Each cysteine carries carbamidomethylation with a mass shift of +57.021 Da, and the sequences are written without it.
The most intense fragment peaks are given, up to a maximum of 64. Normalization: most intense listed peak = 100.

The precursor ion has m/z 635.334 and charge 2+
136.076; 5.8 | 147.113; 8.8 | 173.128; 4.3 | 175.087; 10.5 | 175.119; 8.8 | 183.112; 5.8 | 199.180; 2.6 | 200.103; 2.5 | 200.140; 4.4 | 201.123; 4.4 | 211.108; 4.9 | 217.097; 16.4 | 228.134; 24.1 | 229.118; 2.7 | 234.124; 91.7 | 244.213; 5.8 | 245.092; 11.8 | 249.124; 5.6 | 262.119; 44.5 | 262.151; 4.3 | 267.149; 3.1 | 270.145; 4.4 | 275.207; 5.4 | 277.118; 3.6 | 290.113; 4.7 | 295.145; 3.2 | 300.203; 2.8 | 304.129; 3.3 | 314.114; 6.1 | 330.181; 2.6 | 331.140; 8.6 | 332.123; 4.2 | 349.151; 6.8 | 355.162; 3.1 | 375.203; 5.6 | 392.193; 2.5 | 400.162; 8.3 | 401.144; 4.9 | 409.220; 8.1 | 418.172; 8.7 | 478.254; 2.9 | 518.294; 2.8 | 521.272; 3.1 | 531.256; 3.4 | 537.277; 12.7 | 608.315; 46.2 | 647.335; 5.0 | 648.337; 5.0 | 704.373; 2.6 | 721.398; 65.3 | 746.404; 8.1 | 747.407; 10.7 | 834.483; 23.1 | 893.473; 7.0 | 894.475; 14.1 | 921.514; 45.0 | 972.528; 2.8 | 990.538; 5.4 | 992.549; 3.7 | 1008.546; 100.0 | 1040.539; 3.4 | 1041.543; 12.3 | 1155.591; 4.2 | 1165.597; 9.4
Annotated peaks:
175.119  y1+
262.151  y2+
409.220  y3+
537.277  y4+
608.315  y5+
721.398  y6+
834.483  y7+
921.514  y8+
1008.546  y9+
262.119  b2+
349.151  b3+
392.193  y3-NH3+
704.373  y6-NH3+
990.538  y9-H2O+
245.092  b2-NH3+
331.140  b3-H2O+
332.123  b3-NH3+
418.172  b4-H2O+
531.256  b5-H2O+
234.124  a2+
173.128  int SI-CO
183.112  int SI-H2O
200.103  int AQ
201.123  int SI
Best match: NFSSILAQFSR
Certainty: almost certain, 99%
Other contenders: none found
Chemical formula: C57H88N16O17; Monoisotopic mass: 1268.6513 Da; Explained intensity: 68%; Protein match: Coatomer subunit delta (EHI_126990, A0A8U0WP69); Organism: Entamoeba histolytica; Observed mass: 1268.653 Da

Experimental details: The sample originates from Entamoeba histolytica HM-1:IMSS. The sample: strain: HM-1:IMSS; material: trophozoites; genotype: HA-EhRacM overexpression; treatment: DSP crosslinking; medium: BIS medium; extract: anti-HA co-immunoprecipitation eluate. For digestion, trypsin was used. The measurements were made on Orbitrap Fusion Lumos.